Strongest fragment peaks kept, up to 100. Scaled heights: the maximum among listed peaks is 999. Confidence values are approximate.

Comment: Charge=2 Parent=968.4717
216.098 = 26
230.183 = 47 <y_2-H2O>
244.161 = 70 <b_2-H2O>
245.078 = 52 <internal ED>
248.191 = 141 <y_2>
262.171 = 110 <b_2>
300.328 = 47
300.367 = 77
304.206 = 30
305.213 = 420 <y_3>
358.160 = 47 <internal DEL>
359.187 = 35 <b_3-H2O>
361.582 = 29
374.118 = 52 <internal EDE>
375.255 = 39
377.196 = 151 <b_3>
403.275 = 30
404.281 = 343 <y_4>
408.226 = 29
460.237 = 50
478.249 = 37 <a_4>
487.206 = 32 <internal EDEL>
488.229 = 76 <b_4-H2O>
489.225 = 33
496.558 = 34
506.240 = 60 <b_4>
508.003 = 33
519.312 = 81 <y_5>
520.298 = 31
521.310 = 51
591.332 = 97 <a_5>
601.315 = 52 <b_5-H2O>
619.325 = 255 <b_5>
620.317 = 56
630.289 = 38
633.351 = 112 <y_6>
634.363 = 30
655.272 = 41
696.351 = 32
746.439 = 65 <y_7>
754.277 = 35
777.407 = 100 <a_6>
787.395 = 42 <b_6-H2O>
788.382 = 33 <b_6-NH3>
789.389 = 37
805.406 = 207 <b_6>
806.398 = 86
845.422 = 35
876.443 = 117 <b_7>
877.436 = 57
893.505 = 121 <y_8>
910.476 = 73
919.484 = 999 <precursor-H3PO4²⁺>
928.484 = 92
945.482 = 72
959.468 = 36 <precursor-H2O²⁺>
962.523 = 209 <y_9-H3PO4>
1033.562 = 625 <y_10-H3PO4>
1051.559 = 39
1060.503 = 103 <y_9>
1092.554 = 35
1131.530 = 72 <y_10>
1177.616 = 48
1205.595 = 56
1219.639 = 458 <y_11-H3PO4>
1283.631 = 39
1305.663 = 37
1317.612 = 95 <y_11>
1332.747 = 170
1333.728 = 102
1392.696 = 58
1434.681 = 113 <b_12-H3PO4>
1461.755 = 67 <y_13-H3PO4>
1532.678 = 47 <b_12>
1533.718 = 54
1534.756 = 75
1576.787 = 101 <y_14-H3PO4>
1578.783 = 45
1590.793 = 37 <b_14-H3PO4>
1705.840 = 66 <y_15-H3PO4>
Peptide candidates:
- K(+4)EDELWAS(ph)FLNDVGPK(+4), 99%
Modified residues: a SILAC label on K1, phosphorylation on S8 and a SILAC label on K16
Elemental formula: C84H119[2H]8N20O30P
Error: +1.1 ppm
Share of listed intensity explained: 75%
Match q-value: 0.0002
Measured neutral mass: 1934.929 Da

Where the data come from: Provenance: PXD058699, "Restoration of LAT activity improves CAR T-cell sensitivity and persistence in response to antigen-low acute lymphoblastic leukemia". The sample derives from Homo sapiens. The protease used was trypsin. Fragment spectra were generated by HCD and measured on Q Exactive HF-X.